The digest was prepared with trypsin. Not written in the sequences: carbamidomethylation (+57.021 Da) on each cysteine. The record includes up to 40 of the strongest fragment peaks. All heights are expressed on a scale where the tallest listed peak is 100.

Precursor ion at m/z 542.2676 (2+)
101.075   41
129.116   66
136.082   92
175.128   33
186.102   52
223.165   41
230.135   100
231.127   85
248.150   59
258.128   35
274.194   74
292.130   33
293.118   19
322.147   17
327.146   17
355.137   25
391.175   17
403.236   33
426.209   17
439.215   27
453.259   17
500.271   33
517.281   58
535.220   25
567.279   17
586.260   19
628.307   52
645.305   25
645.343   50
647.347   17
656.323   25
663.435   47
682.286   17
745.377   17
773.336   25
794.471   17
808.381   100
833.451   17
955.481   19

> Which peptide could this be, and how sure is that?
QFYQNEVR
Probability correct: 99%
Other candidates: nothing close

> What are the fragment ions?
y(2) = 274.194 | imm R = 129.116 | y(4) = 517.281 | y(5)-17 = 628.307 | y(5) = 645.343 | b(2)-18 = 258.128 | y(3) = 403.236 | int. YQNE = 535.220 | y(7) = 955.481